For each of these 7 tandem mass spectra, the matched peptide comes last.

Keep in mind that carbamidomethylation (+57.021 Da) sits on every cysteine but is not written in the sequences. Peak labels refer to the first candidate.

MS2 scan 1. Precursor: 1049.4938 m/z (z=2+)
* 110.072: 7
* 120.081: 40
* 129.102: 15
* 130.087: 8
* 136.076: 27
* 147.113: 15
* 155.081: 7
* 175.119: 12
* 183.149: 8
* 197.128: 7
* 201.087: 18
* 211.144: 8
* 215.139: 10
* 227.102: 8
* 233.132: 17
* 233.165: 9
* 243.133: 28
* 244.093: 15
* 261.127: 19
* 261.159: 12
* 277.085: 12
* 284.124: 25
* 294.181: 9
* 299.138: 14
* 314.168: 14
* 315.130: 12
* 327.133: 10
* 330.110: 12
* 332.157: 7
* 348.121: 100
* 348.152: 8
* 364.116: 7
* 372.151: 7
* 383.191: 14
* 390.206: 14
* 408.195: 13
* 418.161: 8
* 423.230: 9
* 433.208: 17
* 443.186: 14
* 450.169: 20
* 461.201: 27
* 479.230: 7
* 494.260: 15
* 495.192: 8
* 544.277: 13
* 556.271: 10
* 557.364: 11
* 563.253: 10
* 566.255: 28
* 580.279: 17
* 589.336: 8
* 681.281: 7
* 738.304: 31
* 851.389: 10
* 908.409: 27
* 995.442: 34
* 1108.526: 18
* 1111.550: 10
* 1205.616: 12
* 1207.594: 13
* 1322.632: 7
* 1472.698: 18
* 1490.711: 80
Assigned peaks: b3 (348.121), y14 (1490.711), F immonium (120.081), y9 (995.442), y6 (738.304), y4 (566.255), y8 (908.409), b4 (461.201), b3-CH4SO (284.124), internal-M[+15.9949]L (261.127), y10 (1108.526), y14-H2O (1472.698), b2 (201.087), internal-M[+15.9949]L-CO (233.132), a4 (433.208), y1 (147.113), y1-H2O (129.102), internal-PADV (383.191), internal-M[+15.9949]LF (408.195), b5-CH4SO (544.277), y11 (1207.594), internal-LF (261.159), b3-H2O (330.110), internal-EM[+15.9949] (277.085), y7 (851.389), internal-LF-CO (233.165), y1-NH3 (130.087), y2-NH3 (348.152), y12 (1322.632), y5 (681.281)
Possible identities:
1) AEM[+15.9949]LFPADVLSGLGDSNW[+31.9898]K (fairly high, 90%)
Molecular formula: C92H140N22O32S
Error: +0.3 ppm
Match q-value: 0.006

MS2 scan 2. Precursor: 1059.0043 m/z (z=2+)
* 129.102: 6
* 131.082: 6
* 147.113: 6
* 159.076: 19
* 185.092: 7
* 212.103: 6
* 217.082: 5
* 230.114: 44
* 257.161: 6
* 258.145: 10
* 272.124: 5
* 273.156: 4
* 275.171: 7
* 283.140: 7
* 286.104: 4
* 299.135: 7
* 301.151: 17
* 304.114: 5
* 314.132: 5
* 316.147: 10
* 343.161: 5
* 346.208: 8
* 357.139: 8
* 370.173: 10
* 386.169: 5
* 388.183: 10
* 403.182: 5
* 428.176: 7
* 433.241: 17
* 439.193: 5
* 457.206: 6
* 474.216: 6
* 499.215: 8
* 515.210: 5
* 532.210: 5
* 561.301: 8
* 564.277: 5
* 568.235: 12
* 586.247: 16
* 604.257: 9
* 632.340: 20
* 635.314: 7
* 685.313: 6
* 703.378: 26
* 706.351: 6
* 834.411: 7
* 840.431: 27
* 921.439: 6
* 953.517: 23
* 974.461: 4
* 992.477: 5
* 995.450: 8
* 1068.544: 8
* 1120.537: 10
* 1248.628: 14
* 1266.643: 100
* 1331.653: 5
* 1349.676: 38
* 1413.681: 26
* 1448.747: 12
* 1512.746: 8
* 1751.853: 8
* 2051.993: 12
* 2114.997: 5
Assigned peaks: y12 (1266.643), b3 (230.114), y13-CH4SO (1349.676), y8 (840.431), y7 (703.378), y9 (953.517), y6 (632.340), b2 (159.076), b4 (301.151), y4 (433.241), b7-H2O (586.247), y12-H2O (1248.628), y14-CH4SO (1448.747), b5-H2O (370.173), y2-NH3 (258.145), internal-SEV (316.147), b5 (388.183), b7 (604.257), y10 (1068.544), y5 (561.301), y17-CH4SO (1751.853), y14 (1512.746), y3 (346.208), internal-PTDLHA (635.314), y2 (275.171), b4-H2O (283.140), a2 (131.082), b6-H2O (457.206), y2-H2O (257.161), y1 (147.113), b3-H2O (212.103), y1-H2O (129.102), b8-H2O (685.313), internal-SSEV (403.182), internal-PTD (314.132), internal-PTDLH (564.277), internal-SE (217.082), internal-SSE (304.114), a4 (273.156), internal-SSE-H2O (286.104)
Possible identities:
1) SAAASSEVM[+15.9949]PTDLHAAQSAQK via the M+1 peak (high, 99%)
Molecular formula: C86H142N26O34S
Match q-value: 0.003

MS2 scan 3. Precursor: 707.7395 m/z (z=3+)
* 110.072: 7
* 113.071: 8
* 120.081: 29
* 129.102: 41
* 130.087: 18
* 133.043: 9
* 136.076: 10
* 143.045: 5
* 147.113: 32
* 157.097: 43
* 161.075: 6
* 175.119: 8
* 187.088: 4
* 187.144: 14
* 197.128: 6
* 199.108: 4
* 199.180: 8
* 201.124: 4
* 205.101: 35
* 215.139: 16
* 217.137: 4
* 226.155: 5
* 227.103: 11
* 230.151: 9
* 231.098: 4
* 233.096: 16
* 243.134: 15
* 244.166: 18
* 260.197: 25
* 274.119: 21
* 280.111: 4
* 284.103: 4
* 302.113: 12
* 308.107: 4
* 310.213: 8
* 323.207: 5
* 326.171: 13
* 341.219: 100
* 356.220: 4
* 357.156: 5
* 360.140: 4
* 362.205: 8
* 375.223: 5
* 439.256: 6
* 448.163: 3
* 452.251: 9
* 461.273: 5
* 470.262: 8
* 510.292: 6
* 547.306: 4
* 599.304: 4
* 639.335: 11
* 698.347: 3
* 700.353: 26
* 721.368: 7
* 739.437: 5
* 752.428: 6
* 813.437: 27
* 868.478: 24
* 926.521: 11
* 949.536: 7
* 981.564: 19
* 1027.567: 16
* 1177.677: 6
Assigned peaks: y3 (341.219), y1-H2O (129.102), y1 (147.113), y7 (813.437), y6 (700.353), b8 (868.478), b9 (981.564), y1-NH3 (130.087), y2 (244.166), internal-IT (215.139), y9 (1027.567), internal-EL (243.134), internal-IT-CO (187.144), internal-PEV (326.171), internal-PE (227.103), internal-PEVLAE (639.335), y8 (926.521), y4-H2O (452.251), b2 (230.151), y4 (470.262), internal-PEVL (439.256), b11-H2O (1177.677), internal-IT-H2O (197.128), internal-PEVLA (510.292), y3-H2O (323.207), y2-H2O (226.155), b7 (739.437), y5 (599.304), internal-ELI (356.220), internal-TEE (360.140), internal-PE-CO (199.108), internal-TE (231.098)
Possible identities:
1) TKPEVLAELITLITEEPPK (high, 99%)
Molecular formula: C97H165N21O31
Error: -0.6 ppm
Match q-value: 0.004

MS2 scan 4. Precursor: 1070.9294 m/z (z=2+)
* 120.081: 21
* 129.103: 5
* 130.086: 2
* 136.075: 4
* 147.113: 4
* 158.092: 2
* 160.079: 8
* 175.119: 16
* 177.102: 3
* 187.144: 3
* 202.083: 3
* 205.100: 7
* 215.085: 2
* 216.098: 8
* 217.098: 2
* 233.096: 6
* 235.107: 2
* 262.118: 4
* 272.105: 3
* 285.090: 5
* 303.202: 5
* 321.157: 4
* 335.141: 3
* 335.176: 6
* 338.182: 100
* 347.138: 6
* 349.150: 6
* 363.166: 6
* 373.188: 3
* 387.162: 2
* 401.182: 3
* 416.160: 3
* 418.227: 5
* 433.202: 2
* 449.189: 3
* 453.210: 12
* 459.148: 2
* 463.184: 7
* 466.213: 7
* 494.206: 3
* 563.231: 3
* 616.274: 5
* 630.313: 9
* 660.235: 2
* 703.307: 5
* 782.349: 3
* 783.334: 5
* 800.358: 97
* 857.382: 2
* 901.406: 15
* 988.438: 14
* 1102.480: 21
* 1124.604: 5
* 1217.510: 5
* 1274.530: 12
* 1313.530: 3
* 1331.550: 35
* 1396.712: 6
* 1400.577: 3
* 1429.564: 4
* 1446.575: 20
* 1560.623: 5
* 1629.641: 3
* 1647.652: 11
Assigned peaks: y2 (338.182), y6 (800.358), y12 (1331.550), y9 (1102.480), F immonium (120.081), y13 (1446.575), y1 (175.119), y7 (901.406), y8 (988.438), y11 (1274.530), y3 (453.210), y15 (1647.652), internal-TGG (216.098), internal-PSYD (463.184), a5 (466.213), a2 (205.100), b4 (347.138), b2 (233.096), internal-TGGF (363.166), internal-FSN (349.150), y5 (703.307), y6-NH3 (783.334), y10 (1217.510), y14 (1560.623), y4 (616.274), internal-GGF (262.118), Y immonium (136.075), y2-NH3 (321.157), y13-NH3 (1429.564), b5 (494.206), y12-H2O (1313.530), y15-H2O (1629.641), b6-H2O (563.231), y6-H2O (782.349), b3-H2O (272.105), internal-SN (202.083), internal-FS-H2O (217.098), y1-NH3 (158.092), internal-FS (235.107), b2-H2O (215.085)
Possible identities:
1) MTGGFSNN[+0.9840]GGDNSTPSYDYR (fairly high, 90%)
Molecular formula: C88H125N25O36S
Error: +0.1 ppm

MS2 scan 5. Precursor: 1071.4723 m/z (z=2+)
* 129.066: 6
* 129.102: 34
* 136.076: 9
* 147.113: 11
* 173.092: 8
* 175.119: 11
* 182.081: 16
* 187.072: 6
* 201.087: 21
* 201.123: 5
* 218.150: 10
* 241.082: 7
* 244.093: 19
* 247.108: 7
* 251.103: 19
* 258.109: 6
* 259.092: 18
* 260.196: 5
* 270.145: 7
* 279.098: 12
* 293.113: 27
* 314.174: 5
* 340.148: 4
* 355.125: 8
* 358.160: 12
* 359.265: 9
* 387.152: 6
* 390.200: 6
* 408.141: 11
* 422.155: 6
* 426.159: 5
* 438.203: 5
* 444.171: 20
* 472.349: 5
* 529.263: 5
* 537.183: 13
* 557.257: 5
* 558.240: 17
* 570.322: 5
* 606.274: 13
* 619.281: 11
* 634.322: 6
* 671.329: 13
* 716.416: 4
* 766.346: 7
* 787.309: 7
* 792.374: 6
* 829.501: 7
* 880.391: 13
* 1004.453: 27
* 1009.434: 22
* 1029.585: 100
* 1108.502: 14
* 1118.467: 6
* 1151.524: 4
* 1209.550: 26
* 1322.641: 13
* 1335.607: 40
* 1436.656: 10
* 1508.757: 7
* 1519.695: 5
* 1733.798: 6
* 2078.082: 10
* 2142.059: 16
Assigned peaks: y11 (1209.550), y9 (1009.434), y10 (1108.502), y12 (1322.641), y8 (880.391), y6 (619.281), y1 (175.119), y7 (766.346), b3-H2O (270.145)
Possible identities:
1) SSISDDSQLTVENFGGSQDR (fairly high, 90%)
Molecular formula: C86H136N26O38
Error: -9.7 ppm
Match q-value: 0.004

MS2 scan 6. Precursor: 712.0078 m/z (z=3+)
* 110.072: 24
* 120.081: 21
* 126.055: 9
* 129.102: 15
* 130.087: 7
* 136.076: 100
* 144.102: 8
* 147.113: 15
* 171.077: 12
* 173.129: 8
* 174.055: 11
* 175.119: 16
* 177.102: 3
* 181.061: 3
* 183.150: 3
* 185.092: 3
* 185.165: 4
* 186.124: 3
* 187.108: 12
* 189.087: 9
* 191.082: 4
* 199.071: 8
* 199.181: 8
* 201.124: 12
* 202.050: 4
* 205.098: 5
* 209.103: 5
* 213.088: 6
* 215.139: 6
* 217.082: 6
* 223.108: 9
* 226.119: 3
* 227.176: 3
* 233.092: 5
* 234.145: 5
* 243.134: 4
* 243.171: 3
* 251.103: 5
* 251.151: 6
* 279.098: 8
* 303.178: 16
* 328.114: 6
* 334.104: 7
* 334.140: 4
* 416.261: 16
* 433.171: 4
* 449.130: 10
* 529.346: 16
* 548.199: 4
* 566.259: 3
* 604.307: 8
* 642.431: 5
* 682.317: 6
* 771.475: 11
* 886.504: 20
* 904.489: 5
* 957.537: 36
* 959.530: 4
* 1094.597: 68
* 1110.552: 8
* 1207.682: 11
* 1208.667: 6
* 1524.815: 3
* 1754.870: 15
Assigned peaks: Y immonium (136.076), y10 (1094.597), y9 (957.537), H immonium (110.072), y8 (886.504), y3 (303.178), y5 (529.346), y1 (175.119), y4 (416.261), y15 (1754.870), y11 (1207.682), y7 (771.475), internal-DDW[+31.9898] (449.130), internal-SY-CO (223.108), a2 (189.087), b2-H2O (199.071), internal-IL-CO (199.181), internal-YD (279.098), internal-DW[+31.9898] (334.104), internal-IH (251.151), y11 isotope (1208.667), internal-EI-CO (215.139), b2 (217.082), internal-HA (209.103), internal-SY (251.103), y6 (642.431), internal-SY-H2O (233.092), internal-DDW[+31.9898]V (548.199), internal-EI (243.134), internal-DW[+31.9898]V (433.171), internal-IL (227.176), y13 (1524.815)
Possible identities:
1) ESYDDW[+31.9898]VIHADEILIGAR (fairly high, 85%)
2) none of these (very low, 15%)
Molecular formula: C94H140N24O33
Error: +0.1 ppm
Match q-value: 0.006

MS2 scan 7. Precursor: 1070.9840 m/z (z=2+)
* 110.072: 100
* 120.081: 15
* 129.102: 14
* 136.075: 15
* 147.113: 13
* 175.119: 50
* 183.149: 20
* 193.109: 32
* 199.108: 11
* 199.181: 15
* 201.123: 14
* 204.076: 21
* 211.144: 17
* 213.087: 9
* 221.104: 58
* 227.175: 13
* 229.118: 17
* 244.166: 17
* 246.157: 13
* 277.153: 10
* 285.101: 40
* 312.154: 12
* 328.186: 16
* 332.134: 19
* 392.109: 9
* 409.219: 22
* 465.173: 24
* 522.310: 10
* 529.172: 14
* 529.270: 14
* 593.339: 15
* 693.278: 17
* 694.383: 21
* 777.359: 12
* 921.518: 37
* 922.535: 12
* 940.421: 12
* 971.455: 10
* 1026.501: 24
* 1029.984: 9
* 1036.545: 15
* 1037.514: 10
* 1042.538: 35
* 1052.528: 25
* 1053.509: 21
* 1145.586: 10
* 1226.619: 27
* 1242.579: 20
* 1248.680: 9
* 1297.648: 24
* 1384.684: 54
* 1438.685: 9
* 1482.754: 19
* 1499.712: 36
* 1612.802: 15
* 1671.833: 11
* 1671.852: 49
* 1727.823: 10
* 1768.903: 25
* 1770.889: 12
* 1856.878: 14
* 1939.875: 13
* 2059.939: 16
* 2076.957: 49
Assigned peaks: H immonium (110.072), b2-CH4SO (221.104), y12 (1384.684), y1 (175.119), b2 (285.101), y8 (921.518), y13 (1499.712), y10 (1226.619), b4-CH4SO (465.173), y11 (1297.648), y3 (409.219), y6 (694.383), b6-CH4SO (693.278), Y immonium (136.075), y9 (1036.545), y5 (593.339), y14 (1612.802), y16 (1856.878), b4 (529.172), y2 (246.157), y8 isotope (922.535), y15 (1727.823), y4 (522.310), internal-M[+15.9949]ED (392.109)
Possible identities:
1) HM[+15.9949]EDLDSAW[+3.9949]DNITALYAR (fairly high, 90%)
Molecular formula: C91H137N25O33S
Error: +0.1 ppm
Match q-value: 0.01

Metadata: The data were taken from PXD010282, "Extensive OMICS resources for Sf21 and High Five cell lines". Species in the dataset: Spodoptera frugiperda and Trichoplusia ni. The protease here was trypsin. The software merged each recognised isotope cluster into one peak at charge 1.